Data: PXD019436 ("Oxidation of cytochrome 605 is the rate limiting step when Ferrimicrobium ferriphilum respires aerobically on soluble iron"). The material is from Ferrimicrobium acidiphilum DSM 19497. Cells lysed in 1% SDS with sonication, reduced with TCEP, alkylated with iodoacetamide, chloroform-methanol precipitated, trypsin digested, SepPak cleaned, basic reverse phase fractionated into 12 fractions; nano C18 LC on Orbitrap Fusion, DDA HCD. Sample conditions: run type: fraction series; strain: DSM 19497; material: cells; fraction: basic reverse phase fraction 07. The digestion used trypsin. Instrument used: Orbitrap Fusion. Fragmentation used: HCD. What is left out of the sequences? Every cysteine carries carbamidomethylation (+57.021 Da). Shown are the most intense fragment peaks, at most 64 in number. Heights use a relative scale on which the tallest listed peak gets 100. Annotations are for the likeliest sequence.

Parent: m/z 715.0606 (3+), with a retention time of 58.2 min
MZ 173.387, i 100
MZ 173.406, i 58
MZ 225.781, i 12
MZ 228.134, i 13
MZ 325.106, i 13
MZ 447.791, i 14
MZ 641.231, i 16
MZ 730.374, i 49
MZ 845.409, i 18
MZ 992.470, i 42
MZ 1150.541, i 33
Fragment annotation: b2 (228.134), y6 (730.374), y7 (845.409), y8 (992.470), y10 (1150.541)
Possible sequences: {"LNELVLLVVSAFDPSLEQ[Deamidated]R": "80%"}
Observed mass: 2142.160 Da